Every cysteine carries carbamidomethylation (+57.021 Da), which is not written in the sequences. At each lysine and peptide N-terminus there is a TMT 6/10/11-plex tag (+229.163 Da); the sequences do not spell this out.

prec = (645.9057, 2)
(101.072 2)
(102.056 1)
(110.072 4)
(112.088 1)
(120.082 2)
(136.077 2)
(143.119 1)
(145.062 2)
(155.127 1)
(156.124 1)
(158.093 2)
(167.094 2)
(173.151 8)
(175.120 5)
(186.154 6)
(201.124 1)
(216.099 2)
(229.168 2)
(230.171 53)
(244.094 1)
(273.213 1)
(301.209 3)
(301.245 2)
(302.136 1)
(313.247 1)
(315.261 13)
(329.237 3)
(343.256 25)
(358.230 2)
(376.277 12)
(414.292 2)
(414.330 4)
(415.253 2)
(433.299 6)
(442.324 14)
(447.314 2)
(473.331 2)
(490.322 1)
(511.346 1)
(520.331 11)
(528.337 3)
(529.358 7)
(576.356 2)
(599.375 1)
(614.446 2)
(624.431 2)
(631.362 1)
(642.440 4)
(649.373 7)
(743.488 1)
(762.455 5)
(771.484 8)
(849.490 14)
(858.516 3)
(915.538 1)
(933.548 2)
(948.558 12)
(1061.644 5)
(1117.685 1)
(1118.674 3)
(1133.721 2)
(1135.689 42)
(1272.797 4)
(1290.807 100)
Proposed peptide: LVSLESGK
Match confidence: confident
Close rivals: nothing close
Calculated mass: 1289.7960 Da
Intensity explained: 70%
Backbone bonds with an ion: 7 of 7
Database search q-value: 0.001
Protein match: aldehyde dehydrogenase (NAD(+)) (H16_A3345, Q0K6F7)
Neutral mass: 1289.797 Da
Annotation: 376.28 = y1 | 433.30 = y2 | 520.33 = y3 | 649.37 = y4 | 762.46 = y5 | 849.49 = y6 | 948.56 = y7 | 343.26 = b1 | 442.32 = b2 | 529.36 = b3 | 642.44 = b4 | 771.48 = b5 | 858.52 = b6 | 915.54 = b7 | 631.36 = y4-H2O | 511.35 = b3-H2O | 624.43 = b4-H2O | 315.26 = a1 | 414.33 = a2 | 614.45 = a4 | 743.49 = a5 | 1290.81 = precursor | 102.06 = immonium E | 230.17 = intact tag

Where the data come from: The sample derives from Cupriavidus necator H16. Sample details: strain: H16; material: cells. Proteolytic enzyme: trypsin. These spectra were measured on Q Exactive. Where isotope peaks gave a fragment's charge, it was converted to its singly charged m/z.